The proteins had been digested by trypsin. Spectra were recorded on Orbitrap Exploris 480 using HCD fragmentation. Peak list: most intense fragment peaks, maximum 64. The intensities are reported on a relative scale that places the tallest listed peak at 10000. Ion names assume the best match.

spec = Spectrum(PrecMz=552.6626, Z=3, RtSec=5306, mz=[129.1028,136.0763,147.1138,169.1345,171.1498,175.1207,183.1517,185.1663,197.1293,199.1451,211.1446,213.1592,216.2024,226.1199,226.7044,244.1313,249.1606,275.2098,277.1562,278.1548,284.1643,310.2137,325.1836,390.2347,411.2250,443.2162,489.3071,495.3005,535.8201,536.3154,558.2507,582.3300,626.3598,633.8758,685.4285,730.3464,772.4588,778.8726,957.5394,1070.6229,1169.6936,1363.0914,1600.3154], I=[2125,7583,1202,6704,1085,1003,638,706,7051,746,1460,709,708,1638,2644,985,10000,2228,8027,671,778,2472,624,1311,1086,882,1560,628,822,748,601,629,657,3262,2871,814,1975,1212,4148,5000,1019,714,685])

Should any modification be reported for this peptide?
No modification to report.

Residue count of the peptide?
It contains 15 residues.

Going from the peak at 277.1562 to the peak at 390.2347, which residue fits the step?
A residue mass of 113.0841, that of leucine or isoleucine (L/I), matches the observed gap of 113.0785.

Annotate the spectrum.
129.1028 -> y_1-H2O | 136.0763 -> imm Y | 147.1138 -> y_1 | 169.1345 -> internal PV-CO | 171.1498 -> internal VV-CO | 183.1517 -> internal LP-CO | 185.1663 -> internal VI-CO | 197.1293 -> internal PV | 199.1451 -> internal VV | 211.1446 -> internal LP | 213.1592 -> internal VI | 244.1313 -> internal DK | 249.1606 -> a_2 | 275.2098 -> y_2 | 277.1562 -> b_2 | 284.1643 -> internal SPV | 310.2137 -> internal LPV | 390.2347 -> b_3 | 411.2250 -> internal PVVD | 489.3071 -> y_4 | 535.8201 -> y_10++ | 582.3300 -> internal PVIGQS | 633.8758 -> y_12++ | 685.4285 -> y_6 | 772.4588 -> y_7 | 957.5394 -> y_9 | 1070.6229 -> y_10 | 1169.6936 -> y_11

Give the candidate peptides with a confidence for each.
IYLPVIGQSPVVDKK [99%]

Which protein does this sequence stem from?
U3 small nucleolar RNA-associated protein 15 homolog (UTP15, Q8TED0), residues 448 to 462.

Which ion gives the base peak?
m/z 249.1606 is identified as a_2, representing the first 2 residues (IY), charge 1+, minus CO.

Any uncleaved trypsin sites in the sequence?
Missed sites: 1, after K14.

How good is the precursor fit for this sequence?
The theoretical value, m/z 552.6625, yields a relative error of +0.1 ppm.